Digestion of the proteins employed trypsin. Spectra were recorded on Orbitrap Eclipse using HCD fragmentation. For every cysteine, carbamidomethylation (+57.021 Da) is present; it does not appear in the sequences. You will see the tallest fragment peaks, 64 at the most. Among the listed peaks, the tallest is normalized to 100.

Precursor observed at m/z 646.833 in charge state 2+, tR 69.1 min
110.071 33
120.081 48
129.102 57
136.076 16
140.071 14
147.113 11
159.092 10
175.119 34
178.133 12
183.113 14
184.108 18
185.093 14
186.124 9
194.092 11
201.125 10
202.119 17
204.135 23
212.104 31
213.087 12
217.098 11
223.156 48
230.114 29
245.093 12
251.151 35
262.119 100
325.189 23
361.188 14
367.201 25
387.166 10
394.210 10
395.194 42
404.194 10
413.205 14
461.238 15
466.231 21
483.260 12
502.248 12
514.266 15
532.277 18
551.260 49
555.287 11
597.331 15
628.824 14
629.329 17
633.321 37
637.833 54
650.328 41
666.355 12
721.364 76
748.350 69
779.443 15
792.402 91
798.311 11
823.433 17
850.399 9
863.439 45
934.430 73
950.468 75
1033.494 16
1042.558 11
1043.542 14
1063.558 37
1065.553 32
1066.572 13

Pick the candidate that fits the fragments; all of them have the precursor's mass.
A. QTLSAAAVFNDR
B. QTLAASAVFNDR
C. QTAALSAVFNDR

A

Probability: 99%
Peak annotations: 262.119 (int(FN)), 792.402 (y7), 721.364 (y6), 950.468 (y9), 637.833 (p-18^2), 551.260 (y4), 120.081 (imm(F)), 863.439 (y8), 650.328 (y5), 1063.558 (y10), 175.119 (y1), 212.104 (b2-18), 230.114 (b2), 325.189 (b3-18), 532.277 (y10^2), 202.119 (a2), 183.113 (int(LS-18)), 413.205 (b4-17), 361.188 (y6^2), 213.087 (b2-17), 483.260 (b5-18), 201.125 (int(LS)), 387.166 (y3-17), 404.194 (y3)
Likely interfering peptide: HLSSLQLFYGK (2+), giving 147.113 (y1), 204.135 (y2), 251.151 (b2), 367.201 (y3), 514.266 (y4), 666.355 (b6), 779.443 (b7), 1042.558 (y9)